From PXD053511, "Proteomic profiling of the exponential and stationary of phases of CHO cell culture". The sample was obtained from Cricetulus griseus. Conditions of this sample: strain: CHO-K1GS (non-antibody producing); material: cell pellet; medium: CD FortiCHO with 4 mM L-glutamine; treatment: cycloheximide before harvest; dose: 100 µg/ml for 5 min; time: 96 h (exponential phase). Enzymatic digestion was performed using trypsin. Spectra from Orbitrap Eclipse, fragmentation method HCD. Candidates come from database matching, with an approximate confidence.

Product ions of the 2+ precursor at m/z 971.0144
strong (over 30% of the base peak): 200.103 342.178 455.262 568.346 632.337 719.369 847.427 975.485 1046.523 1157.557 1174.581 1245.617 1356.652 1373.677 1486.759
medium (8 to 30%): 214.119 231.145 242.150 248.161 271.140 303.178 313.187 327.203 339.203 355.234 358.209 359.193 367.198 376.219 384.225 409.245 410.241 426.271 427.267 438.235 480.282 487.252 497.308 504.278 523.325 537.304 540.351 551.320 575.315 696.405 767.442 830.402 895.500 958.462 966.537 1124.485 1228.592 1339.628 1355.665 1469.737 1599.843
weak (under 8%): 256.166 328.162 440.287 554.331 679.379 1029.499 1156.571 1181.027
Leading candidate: AAAQLLQAQAQQSGAQQTK, probability 0.99
Modifications: none
Calculated monoisotopic mass: 1940.0076 Da
Share of listed intensity explained: 86%
Residues whose order the peaks leave open: T18-K19
Labelled peaks:
| m/z | ion |
|---|---|
| 248.161 | y2 |
| 376.219 | y3 |
| 504.278 | y4 |
| 575.315 | y5 |
| 632.337 | y6 |
| 719.369 | y7 |
| 847.427 | y8 |
| 975.485 | y9 |
| 1046.523 | y10 |
| 1174.581 | y11 |
| 1245.617 | y12 |
| 1373.677 | y13 |
| 1486.759 | y14 |
| 1599.843 | y15 |
| 214.119 | b3 |
| 342.178 | b4 |
| 455.262 | b5 |
| 568.346 | b6 |
| 696.405 | b7 |
| 767.442 | b8 |
| 895.500 | b9 |
| 966.537 | b10 |
| 358.209 | y3-H2O |
| 359.193 | y3-NH3 |
| 487.252 | y4-NH3 |
| 830.402 | y8-NH3 |
| 958.462 | y9-NH3 |
| 1029.499 | y10-NH3 |
| 1156.571 | y11-H2O |
| 1157.557 | y11-NH3 |
| 1228.592 | y12-NH3 |
| 1355.665 | y13-H2O |
| 1356.652 | y13-NH3 |
| 1469.737 | y14-NH3 |
| 438.235 | b5-NH3 |
| 551.320 | b6-NH3 |
| 679.379 | b7-NH3 |
| 427.267 | a5 |
| 540.351 | a6 |
| 200.103 | internal AQ |
| 242.150 | internal QL |
| 271.140 | internal AAQ |
| 313.187 | internal AQL |
| 328.162 | internal QAQ |
| 355.234 | internal QLL |
| 384.225 | internal AAQL |
| 426.271 | internal AQLL |